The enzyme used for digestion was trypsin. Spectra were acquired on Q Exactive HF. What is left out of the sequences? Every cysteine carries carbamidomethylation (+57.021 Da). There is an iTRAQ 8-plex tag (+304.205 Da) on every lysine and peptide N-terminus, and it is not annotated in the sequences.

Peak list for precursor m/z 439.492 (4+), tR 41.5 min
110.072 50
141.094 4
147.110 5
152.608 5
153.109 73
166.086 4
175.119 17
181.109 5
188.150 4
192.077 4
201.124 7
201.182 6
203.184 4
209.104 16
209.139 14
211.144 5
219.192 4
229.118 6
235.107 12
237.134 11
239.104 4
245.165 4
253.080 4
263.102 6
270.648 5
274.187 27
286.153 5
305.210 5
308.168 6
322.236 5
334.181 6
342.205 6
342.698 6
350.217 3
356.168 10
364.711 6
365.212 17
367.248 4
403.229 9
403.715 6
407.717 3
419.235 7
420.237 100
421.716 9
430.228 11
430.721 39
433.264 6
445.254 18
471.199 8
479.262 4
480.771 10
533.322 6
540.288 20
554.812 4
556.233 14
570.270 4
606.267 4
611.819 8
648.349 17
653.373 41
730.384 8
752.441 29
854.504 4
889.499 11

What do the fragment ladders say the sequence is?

The precursor at m/z 439.492 with charge 4+ has a neutral mass of 1753.939 Da.

y-ion series, C-terminus onward, starting at 19.018 (water plus a proton):
y1 175.119: +156.101 = R
y2 274.187: +99.068 = V
y3 403.229: +129.042 = E
y4 540.288: +137.059 = H
y5 653.373: +113.085 = L/I
y6 752.441: +99.068 = V
y7 889.499: +137.058 = H
Intact peptide (MH+) less the final y ion: 865.45 = an open gap

b-ion series, N-terminus onward, starting at 1.007 (a proton):
b1 420.237: +419.230 = D with the terminal +304.21
b2 533.322: +113.085 = L/I
b3 648.349: +115.027 = D

Given the precursor mass, the b ion at 648.349 and the y ion at 889.499 break bonds that are 218.11 apart: a gap, perhaps A + F

From these steps alone: DLD<gap 218.11>HVLHEVR. Each L may be isoleucine.

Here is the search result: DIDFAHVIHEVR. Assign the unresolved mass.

218.11 = FA (calculated 218.106)
The whole peptide comes to 1753.942 Da, against 1753.939 measured.

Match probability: 0.99
Fragment matches:
mz,ion
175.119,y1
274.187,y2
403.229,y3
540.288,y4
270.648,y4^2
653.373,y5
752.441,y6
889.499,y7
445.254,y7^2
480.771,y8^2
611.819,y10^2
420.237,b1
533.322,b2
648.349,b3
181.109,int AH-28
201.124,int ID-28
209.104,int AH
209.139,int HV-28
229.118,int ID
235.107,int DF-28
237.134,int HV
263.102,int DF
350.217,int HVI
471.199,int DFAH
479.262,int VIHE
110.072,immonium H
305.210,tag ion